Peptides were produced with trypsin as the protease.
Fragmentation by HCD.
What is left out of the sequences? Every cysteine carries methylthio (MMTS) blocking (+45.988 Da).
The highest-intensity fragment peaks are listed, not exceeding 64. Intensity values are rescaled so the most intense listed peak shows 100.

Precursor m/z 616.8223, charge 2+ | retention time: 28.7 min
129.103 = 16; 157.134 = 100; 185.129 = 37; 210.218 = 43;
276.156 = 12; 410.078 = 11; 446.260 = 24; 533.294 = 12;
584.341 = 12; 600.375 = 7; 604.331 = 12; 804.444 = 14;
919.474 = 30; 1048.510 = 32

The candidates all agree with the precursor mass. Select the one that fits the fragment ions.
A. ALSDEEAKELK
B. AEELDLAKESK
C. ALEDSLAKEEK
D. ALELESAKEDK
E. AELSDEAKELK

C

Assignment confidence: confident
Peak identities: y1-H2O (129.10), a2 (157.13), b2 (185.13), y2 (276.16), y4 (533.29), y5 (604.33), y7 (804.44), y8 (919.47), y9 (1048.51)